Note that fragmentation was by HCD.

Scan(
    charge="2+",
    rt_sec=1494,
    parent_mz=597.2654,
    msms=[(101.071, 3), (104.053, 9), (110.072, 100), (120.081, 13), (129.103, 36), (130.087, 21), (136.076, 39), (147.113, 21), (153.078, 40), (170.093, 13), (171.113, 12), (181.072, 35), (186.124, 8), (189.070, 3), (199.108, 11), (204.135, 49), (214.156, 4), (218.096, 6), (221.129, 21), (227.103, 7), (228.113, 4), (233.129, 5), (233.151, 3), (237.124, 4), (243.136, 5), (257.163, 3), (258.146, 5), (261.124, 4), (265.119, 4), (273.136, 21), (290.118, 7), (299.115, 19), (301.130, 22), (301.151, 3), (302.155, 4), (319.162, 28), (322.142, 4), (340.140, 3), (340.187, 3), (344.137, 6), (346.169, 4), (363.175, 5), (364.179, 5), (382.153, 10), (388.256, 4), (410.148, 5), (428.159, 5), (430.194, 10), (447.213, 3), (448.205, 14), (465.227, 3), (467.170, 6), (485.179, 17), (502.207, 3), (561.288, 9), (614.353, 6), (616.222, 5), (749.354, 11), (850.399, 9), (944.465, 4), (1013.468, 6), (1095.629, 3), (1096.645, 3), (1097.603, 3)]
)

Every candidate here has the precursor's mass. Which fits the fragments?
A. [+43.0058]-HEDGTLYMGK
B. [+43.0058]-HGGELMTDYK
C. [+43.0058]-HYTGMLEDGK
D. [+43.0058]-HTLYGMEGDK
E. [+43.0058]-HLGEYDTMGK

Option C: [+43.0058]-HYTGMLEDGK. Count the b and y ions that match: 4 for A, 3 for B, 11 for C, 5 for D and 5 for E.

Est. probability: 99%
Fragment assignments:
110.072  imm(H)
204.135  y2+
153.078  a1+
136.076  imm(Y)
129.103  y1-H2O+
181.072  b1+
319.162  y3+
147.113  y1+
130.087  y1-NH3+
448.205  y4+
749.354  y7+
430.194  y4-H2O+
561.288  y5+
850.399  y8+
104.053  imm(M)
186.124  y2-H2O+
290.118  internal TGM
1013.468  y9+
344.137  b2+
243.136  internal LE
322.142  internal YTG
237.124  internal YT-CO
302.155  internal GML
265.119  internal YT
189.070  internal GM
301.151  y3-H2O+
502.207  b4+